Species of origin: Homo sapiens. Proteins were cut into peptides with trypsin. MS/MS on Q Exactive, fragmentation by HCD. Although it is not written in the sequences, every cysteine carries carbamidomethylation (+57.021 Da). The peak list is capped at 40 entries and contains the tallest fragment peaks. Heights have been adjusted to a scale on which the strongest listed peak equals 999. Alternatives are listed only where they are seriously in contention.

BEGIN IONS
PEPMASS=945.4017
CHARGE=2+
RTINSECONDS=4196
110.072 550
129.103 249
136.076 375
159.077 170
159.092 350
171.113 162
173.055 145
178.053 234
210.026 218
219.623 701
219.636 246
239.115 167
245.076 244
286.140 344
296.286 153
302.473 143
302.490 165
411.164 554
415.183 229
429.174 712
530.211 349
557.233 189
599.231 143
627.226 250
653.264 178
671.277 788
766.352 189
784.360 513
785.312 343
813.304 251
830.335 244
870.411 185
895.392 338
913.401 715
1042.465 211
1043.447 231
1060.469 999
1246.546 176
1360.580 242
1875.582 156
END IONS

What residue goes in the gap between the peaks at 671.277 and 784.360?
Between the peaks lies a gap of 113.083, matching leucine or isoleucine (L/I), for which the residue mass is 113.084.

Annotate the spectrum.
429.174: y4
557.233: y5
671.277: y6
784.360: y7
913.401: y8
1060.469: y9
1246.546: y10
171.113: b2
286.140: b3
415.183: b4
530.211: b5
830.335: b7
173.055: y2-H2O
411.164: y4-H2O
653.264: y6-H2O
766.352: y7-H2O
895.392: y8-H2O
1042.465: y9-H2O
1043.447: y9-NH3
627.226: b6-NH3
813.304: b7-NH3
159.077: internal-TG
239.115: internal-HT
245.076: internal-DE
110.072: Imm-H
159.092: Imm-W

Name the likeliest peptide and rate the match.
LGDEDNWFEINQHTGD 99%

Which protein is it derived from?
Desmocollin-1 (DSC1, Q08554), residues 511 to 526.

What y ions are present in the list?
y4, y5, y6, y7, y8, y9 and y10.